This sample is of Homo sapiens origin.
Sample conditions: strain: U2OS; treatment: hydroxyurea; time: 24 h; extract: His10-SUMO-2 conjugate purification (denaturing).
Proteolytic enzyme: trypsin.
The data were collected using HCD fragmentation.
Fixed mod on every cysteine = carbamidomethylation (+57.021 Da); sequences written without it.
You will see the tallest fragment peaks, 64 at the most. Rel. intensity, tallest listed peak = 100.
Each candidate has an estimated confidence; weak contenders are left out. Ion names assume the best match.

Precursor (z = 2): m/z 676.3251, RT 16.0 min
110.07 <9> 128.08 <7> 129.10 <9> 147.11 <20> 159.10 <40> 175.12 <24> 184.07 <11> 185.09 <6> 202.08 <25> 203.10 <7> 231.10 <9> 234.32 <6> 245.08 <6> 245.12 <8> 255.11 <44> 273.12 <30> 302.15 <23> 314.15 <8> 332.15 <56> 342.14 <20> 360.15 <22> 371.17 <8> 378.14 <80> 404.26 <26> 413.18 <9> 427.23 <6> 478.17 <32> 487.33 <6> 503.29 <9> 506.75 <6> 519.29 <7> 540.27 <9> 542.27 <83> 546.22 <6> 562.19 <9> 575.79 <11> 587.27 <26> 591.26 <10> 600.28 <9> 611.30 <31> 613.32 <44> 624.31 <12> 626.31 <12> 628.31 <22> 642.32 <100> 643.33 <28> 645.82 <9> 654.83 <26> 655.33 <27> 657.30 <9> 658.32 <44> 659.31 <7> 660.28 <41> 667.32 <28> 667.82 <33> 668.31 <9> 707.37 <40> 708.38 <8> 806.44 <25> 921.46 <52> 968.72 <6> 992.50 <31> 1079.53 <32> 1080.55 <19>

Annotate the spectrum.
y1 +K at 147.11, y3 +TR at 404.26, y4 +D at 519.29, y6 +ST at 707.37, y7 +V at 806.44, y8 +D at 921.46, y9 +A at 992.50, y10 +S at 1079.53, y10++ at 540.27, y11++ +A at 575.79, y12++ +T at 626.31, b2 +[Carbamyl]-GT at 202.08, b3 +A at 273.12, b4 +S at 360.15, b6 +AD at 546.22, y1-H2O at 129.10, b2-H2O at 184.07, b3-H2O at 255.11, b4-H2O at 342.14, b5-H2O at 413.18, a3 at 245.12, prec-H2O++ at 667.32, prec-NH3++ at 667.82

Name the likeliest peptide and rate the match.
[Carbamyl]-GTASADVSTDTRK (0.99)

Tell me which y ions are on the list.
y1, y3, y4, y6, y7, y8, y9, y10, y11 and y12.